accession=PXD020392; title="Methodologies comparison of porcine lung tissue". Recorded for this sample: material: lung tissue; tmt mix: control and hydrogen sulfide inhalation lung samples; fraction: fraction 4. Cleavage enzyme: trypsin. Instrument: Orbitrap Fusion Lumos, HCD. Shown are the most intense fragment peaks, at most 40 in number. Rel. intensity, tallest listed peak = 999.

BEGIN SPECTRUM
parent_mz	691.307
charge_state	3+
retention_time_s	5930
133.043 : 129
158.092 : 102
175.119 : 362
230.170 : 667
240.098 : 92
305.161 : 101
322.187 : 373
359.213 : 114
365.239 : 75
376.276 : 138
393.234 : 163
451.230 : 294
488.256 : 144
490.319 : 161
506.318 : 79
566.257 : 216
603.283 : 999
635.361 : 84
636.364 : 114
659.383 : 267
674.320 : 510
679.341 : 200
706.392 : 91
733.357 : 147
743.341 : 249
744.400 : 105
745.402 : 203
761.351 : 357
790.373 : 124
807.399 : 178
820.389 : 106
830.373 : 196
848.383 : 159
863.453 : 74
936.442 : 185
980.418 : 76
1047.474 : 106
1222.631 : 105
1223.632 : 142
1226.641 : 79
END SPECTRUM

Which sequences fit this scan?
{"[+229.1629]-EEDASSC[+57.0215]QEQLDEFR": "99%"}

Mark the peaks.
b3 603.28
cleaved tag 230.17
b4 674.32
y2 322.19
y1 175.12
b5 761.35
y3 451.23
b5-H2O 743.34
y4 566.26
y5 679.34
b6-H2O 830.37
y7 936.44
y6 807.40
b6 848.38
a5 733.36
b2 488.26
immonium C(cam) 133.04
y6-NH3 790.37
b1 359.21
y8-NH3 1047.47
a6 820.39
y1-NH3 158.09
y2-NH3 305.16

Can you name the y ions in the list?
y1, y2, y3, y4, y5, y6 and y7.